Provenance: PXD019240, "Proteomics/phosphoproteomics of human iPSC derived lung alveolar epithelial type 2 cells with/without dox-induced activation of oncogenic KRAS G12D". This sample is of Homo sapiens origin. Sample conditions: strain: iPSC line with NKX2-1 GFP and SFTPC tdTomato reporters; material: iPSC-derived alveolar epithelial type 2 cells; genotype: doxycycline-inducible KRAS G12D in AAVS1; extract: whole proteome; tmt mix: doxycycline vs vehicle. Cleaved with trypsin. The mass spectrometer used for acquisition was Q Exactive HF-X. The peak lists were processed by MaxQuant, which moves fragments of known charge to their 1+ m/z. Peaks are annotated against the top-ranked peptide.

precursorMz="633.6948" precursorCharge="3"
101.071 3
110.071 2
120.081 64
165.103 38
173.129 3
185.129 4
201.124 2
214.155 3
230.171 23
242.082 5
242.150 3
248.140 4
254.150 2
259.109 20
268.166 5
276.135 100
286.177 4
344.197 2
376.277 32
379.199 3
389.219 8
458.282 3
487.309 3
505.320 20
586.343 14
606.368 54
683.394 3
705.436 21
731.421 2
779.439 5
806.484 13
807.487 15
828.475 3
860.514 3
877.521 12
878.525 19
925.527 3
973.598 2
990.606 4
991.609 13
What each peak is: imm Q (101.071), whole tag (230.171), b2 (458.282), b3 (586.343), b4 (683.394), y7 (731.421), y8 (828.475), y9 (925.527)
Proposed peptides:
* [TMT6plex]-IDQPPPPPPPPPPAPR (confidence 90%)
Monoisotopic mass: 1898.0617 Da
Precursor error: +0.5 ppm
Share of listed intensity explained: 10%
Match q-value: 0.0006
Source protein: Disabled homolog 2-interacting protein (DAB2IP, Q5VWQ8)
Position in protein: 917-932
Species: Homo sapiens
Order taken from the database: I1-D2, P10-R16